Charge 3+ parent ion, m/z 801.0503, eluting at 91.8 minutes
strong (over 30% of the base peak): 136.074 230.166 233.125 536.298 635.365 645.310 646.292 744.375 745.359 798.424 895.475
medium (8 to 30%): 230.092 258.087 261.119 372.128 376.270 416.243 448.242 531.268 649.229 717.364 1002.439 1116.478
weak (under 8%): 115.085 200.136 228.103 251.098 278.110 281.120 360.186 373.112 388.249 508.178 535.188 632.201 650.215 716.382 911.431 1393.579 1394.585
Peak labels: y1 (376.270), y2 (536.298), y3 (635.365), y4 (798.424), y5 (895.475), y5++ (448.242), b1 (416.243), b2 (531.268), b3 (646.292), b4 (745.359), b6 (1002.439), b7 (1116.478), b9 (1393.579), a1 (388.249), a4 (717.364), int. PC(cam)-CO (230.092), int. PY-CO (233.125), int. PC(cam) (258.087), int. PY (261.119), int. NY (278.110), int. PYV (360.186), int. PC(cam)N (372.128), int. PC(cam)NY (535.188), int. PC(cam)NYN (649.229), imm Y (136.074), tag ion (230.166), b9 13C (1394.585)
Candidate sequences:
* (tmt)-WN(deam)DVPC(cam)NYNLPYVC(cam)K(tmt) (98%)
Mods: a TMT 6/10/11-plex tag on the N-terminus, deamidation on N2, carbamidomethylation on C6, carbamidomethylation on C14 and a TMT 6/10/11-plex tag on K15
Chemical formula: C103[13C]8H163N23[15N]2O30S2
Precursor mass error: -14.9 ppm
Share of listed intensity explained: 83%
Source protein: Neurocan core protein (Ncan, P55066)
Protein positions: 1147-1161
Organism: Mus musculus
Residues the ladder does not order: P5-C6, Y8-N9

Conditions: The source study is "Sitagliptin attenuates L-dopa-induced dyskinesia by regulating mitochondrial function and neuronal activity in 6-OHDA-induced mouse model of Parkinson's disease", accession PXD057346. In terms of species, the sample is from Mus musculus. Experimental condition: run type: fraction series; material: striatum; mixed conditions: vehicle + L-dopa and sitagliptin + L-dopa; fraction: fraction 05. Proteins were proteolysed with trypsin. The instrument in this experiment was Orbitrap Exploris 240; ions were fragmented by HCD.